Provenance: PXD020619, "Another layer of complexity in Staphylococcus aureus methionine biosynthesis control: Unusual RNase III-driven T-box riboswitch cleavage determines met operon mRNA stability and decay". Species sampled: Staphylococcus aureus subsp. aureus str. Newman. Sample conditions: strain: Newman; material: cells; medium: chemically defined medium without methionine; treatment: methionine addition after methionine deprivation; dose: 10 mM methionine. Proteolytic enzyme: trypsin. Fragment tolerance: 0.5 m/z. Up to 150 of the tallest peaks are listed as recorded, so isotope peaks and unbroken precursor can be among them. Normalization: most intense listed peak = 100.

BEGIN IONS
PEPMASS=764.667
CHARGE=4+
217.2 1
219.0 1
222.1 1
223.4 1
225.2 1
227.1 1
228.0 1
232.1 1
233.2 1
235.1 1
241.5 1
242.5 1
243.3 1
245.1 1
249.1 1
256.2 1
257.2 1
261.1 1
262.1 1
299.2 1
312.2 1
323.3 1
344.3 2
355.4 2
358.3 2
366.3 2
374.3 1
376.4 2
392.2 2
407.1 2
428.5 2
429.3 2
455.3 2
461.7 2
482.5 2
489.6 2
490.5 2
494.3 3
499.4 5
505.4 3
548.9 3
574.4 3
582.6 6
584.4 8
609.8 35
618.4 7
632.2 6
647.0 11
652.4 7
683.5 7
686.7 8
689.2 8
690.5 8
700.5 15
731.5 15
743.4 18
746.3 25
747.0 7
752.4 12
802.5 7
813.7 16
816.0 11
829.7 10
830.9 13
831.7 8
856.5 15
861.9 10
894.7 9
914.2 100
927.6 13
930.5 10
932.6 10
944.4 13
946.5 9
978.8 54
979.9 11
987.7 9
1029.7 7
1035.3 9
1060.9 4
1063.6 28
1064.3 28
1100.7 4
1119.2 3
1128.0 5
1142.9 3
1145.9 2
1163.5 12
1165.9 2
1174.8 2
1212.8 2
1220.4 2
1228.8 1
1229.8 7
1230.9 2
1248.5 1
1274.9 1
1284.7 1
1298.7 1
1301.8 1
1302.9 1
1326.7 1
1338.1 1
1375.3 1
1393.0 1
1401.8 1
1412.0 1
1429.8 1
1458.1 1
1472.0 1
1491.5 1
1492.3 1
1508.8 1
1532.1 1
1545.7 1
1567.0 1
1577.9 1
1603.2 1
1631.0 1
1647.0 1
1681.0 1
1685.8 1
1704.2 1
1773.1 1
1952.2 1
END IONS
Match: IFDELIAQGIEPVVTLSHFEMPLHLAK[Label:13C(6)15N(2)] (almost certain)
PTMs: a heavy SILAC label on K27
Formula: C136[13C]6H223N31[15N]2O39S
Calculated monoisotopic mass: 3054.6344 Da
Intensity explained: 60%
Species: Staphylococcus aureus
Observed mass: 3054.639 Da
Residues whose order the peaks leave open: I1-F2, D3-L5, P12-V13, V14-F19, E20-M21, P22-L25, A26-K27
Peak identities: y6 = 686.7 | y8 = 946.5 | y14++ = 816.0 | y16++ = 914.2 | y16+++ = 609.8 | y17++ = 978.8 | y18++ = 1035.3 | y18+++ = 690.5 | y19++ = 1063.6 | y20++ = 1128.0 | y20+++ = 752.4 | y21++ = 1163.5 | y25+++ = 932.6 | b5 = 618.4 | b6 = 731.5 | b7 = 802.5 | b8 = 930.5 | b9 = 987.7 | b9++ = 494.3 | b10 = 1100.7 | b11 = 1229.8 | b25+++ = 944.4 | y15-H2O++ = 856.5 | y20-H2O+++ = 746.3 | b3-H2O = 358.3 | b15++ or y22+++ = 813.7 | b11 isotope = 1230.9